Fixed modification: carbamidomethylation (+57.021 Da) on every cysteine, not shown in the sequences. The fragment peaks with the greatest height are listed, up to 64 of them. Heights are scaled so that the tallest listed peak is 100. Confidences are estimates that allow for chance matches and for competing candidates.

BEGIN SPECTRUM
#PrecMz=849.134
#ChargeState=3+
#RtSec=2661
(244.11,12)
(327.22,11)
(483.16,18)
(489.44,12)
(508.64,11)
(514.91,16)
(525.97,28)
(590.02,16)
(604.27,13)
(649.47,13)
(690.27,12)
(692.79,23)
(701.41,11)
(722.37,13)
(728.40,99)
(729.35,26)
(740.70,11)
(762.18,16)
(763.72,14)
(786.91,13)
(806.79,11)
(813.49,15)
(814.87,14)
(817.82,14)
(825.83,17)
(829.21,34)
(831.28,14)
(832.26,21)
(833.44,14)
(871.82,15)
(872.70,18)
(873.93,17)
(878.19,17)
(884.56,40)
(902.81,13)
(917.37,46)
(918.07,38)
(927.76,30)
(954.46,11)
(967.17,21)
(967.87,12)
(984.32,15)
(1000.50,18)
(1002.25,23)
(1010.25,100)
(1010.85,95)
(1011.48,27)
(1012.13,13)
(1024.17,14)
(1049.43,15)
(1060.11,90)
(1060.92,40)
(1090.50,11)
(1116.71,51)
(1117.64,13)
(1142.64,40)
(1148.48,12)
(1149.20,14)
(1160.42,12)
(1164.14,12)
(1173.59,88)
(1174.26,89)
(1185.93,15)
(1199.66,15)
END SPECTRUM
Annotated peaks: y6 at 728.40, y6 13C at 729.35, y14++ at 817.82, b15++ at 831.28, y8 at 884.56, y16++ at 917.37, y17++ at 967.17, y18++ at 1010.25, y19++ at 1060.11, y20++ at 1116.71, y10 at 1148.48, y21++ at 1173.59
Interpretation: AKNLVSVAQEIEDTYGVPITNKR
How sure: 99%
Modified residues: none; Formula: C111H185N31O37; Calculated mass: 2544.3548 Da; Matched intensity: 37%; Bonds covered: 10 of 22; Source protein: UPF0210 protein C8U37_111108 (C8U37_111108, A0A2T5IJL5); Species: Trichococcus patagoniensis; Measured neutral mass: 2544.380 Da; Stretches of unproven order: A1-K2, A8-Q9, E10-D13, T14-Y15, G16-V17, P18-R23

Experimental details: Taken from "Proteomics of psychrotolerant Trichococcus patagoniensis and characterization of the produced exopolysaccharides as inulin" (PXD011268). The specimen is from Trichococcus patagoniensis. Sample conditions: strain: DSM 18806T; material: cells; treatment: growth at 0 °C; extract: French press lysate, in-gel tryptic digest; fraction: gel slice c. Peptides were generated by digestion with trypsin. Peptides were fragmented with CID and the spectra were recorded on LTQ Orbitrap. Fragment tolerance: 0.5 m/z.